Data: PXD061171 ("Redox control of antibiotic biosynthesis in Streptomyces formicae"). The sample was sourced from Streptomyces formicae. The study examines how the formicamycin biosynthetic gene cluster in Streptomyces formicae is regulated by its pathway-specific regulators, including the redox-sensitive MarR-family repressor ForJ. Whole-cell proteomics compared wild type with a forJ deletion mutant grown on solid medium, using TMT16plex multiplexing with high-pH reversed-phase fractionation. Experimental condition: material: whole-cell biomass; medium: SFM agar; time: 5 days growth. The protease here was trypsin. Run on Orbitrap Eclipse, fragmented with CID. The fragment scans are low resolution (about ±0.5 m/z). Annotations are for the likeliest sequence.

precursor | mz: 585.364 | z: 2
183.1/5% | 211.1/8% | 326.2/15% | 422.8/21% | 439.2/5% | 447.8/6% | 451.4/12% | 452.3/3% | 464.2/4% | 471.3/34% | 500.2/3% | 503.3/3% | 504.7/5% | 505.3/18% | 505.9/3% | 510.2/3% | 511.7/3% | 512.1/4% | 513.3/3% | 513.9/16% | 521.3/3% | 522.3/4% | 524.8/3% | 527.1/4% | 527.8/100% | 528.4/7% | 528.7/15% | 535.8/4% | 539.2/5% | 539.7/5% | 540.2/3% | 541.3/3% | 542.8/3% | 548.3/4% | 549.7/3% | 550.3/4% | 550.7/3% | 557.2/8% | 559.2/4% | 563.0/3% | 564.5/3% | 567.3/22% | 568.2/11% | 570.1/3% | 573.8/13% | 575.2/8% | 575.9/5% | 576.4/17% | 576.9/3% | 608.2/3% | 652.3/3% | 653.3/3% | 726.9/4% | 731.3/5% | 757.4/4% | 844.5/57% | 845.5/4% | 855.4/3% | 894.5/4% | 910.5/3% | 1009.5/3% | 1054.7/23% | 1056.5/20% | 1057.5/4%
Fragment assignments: 211.1 is y2-H2O | 326.2 is y3 | 439.2 is y4 | 528.4 is b3-H2O | 550.3 is y5-NH3 | 567.3 is y5 | 568.2 is y5 isotope | 576.4 is precursor-H2O^2 | 844.5 is b6 | 845.5 is b6 isotope | 1054.7 is b8
Best match: (+304.21)-AGIGQLPIP
Confidence in the match: confident, 99%
Runners-up: none in contention
PTMs: a TMTpro tag on the N-terminus
Molecular formula: C48[13C]7H93N11[15N]2O14
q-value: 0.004
Protein: Uncharacterized protein (KY5_6405c, A0A291QIZ3)
Protein's organism: Streptomyces formicae
Cleavage: one end was not made by the enzyme
Order not fixed by the main ion series: A1-G4, P7-I8